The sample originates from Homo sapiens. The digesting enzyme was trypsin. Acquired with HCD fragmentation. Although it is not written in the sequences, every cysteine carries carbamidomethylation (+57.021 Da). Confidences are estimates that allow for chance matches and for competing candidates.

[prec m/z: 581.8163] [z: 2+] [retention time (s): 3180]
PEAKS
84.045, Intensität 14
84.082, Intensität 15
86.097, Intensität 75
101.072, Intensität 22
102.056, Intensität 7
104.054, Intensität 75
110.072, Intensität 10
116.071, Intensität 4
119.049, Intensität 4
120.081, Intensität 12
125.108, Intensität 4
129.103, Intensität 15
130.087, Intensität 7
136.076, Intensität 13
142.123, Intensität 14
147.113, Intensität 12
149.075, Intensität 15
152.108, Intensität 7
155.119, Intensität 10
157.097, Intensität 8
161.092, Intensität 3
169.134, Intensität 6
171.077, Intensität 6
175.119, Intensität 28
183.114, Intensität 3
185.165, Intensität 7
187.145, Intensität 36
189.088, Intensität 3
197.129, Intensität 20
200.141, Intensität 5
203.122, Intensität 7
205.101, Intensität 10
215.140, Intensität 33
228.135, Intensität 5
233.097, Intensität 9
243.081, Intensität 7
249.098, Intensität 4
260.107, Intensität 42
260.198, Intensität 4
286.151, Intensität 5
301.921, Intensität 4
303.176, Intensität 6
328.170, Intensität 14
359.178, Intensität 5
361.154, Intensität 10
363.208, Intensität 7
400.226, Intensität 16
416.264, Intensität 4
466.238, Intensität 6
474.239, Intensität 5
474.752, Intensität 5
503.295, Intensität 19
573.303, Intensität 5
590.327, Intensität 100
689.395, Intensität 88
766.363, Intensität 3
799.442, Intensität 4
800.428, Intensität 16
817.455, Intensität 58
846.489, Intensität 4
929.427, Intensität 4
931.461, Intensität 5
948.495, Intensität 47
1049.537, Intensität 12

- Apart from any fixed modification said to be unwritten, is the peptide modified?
  The answer is no.

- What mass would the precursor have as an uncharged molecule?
  1161.618 Da, i.e. (m/z − 1.00728) × 2.

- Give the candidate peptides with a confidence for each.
  LTMQVSSLQR
Probability correct: 0.99

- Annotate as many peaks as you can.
  84.045 imm. Q-NH3; 86.097 imm. L/I; 101.072 imm. Q; 104.054 imm. M; 175.119 y1; 187.145 a2; 197.129 b2-H2O; 200.141 internal QV-CO; 205.101 internal TM-CO; 215.140 b2; 228.135 internal QV; 233.097 internal TM; 260.107 internal MQ; 286.151 y2-NH3; 303.176 y2; 328.170 b3-H2O; 359.178 internal MQV; 361.154 internal TMQ; 400.226 y7-H2O(2+); 416.264 y3; 466.238 y8-NH3(2+); 474.239 b4; 474.752 y8(2+); 503.295 y4; 573.303 b5; 590.327 y5; 689.395 y6; 799.442 y7-H2O; 800.428 y7-NH3; 817.455 y7; 931.461 y8-NH3; 948.495 y8; 1049.537 y9

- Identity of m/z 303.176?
  The ion y2 accounts for m/z 303.176: the last 2 residues (QR), charge 1+.